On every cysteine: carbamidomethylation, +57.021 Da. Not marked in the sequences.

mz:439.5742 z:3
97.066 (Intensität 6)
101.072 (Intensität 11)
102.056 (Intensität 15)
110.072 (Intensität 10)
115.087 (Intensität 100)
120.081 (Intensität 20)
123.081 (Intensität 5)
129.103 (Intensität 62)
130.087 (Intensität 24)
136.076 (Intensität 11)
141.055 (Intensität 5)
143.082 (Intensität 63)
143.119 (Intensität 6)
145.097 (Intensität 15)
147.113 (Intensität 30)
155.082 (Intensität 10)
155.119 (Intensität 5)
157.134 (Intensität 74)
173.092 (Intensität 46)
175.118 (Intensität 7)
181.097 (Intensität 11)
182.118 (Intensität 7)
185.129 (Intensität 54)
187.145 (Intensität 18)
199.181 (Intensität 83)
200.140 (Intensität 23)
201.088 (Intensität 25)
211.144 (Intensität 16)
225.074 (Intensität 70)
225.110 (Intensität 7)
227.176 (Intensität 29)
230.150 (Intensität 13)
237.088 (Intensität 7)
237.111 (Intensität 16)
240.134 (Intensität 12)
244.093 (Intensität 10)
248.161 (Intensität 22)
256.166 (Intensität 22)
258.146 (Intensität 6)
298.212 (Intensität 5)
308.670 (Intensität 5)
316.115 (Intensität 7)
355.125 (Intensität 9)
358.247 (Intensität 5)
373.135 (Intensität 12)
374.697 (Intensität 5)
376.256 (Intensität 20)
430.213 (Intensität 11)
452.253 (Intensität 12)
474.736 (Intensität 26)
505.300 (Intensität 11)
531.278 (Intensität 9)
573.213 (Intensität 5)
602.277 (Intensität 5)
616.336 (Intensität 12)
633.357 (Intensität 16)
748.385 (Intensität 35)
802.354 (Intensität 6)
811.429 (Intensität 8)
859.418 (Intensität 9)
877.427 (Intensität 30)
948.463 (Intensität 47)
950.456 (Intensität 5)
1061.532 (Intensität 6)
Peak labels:
| m/z | ion |
|---|---|
| 147.113 | y1 |
| 248.161 | y2 |
| 376.256 | y3 |
| 505.300 | y4 |
| 633.357 | y5 |
| 748.385 | y6 |
| 374.697 | y6^2 |
| 877.427 | y7 |
| 948.463 | y8 |
| 474.736 | y8^2 |
| 531.278 | y9^2 |
| 143.082 | b2 |
| 256.166 | b3 |
| 129.103 | y1-H2O |
| 130.087 | y1-NH3 |
| 230.150 | y2-H2O |
| 358.247 | y3-H2O |
| 616.336 | y5-NH3 |
| 308.670 | y5-NH3^2 |
| 859.418 | y7-H2O |
| 430.213 | y7-H2O^2 |
| 115.087 | a2 |
| 157.134 | internal-AL-CO |
| 173.092 | internal-AE-CO |
| 185.129 | internal-AL |
| 199.181 | internal-LL-CO |
| 201.088 | internal-AE |
| 227.176 | internal-LL |
| 240.134 | internal-EK-H2O |
| 244.093 | internal-DQ |
| 258.146 | internal-EK |
| 298.212 | internal-ALL |
| 316.115 | internal-AED |
| 355.125 | internal-EDQ-H2O |
| 373.135 | internal-EDQ |
| 101.072 | Imm-Q |
| 102.056 | Imm-E |
Putative IDs:
- AALLAEDQEKTK - 99%
Modifications: none
Intensity explained: 75%
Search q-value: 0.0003
From protein: OmpA-like domain-containing protein (NITMOv2_2507, A0A0K2GD97)
Residues: 263-274
Measured neutral mass: 1315.701 Da
Order not shown by the fragments: none

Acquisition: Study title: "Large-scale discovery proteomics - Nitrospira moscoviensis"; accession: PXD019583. The origin of the sample is Nitrospira moscoviensis. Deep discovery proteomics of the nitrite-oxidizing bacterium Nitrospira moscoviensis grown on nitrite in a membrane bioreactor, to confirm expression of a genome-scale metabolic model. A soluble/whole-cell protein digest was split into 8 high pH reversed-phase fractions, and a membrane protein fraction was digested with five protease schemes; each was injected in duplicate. Sample conditions: strain: M-1; genome: NZ_CP011801.1; material: cells; medium: NOB mineral salts medium with nitrite; setting: membrane bioreactor, steady state; extract: membrane protein fraction (DDM solubilised). The protein sample was treated with trypsin for digestion. The instrument used was Q Exactive.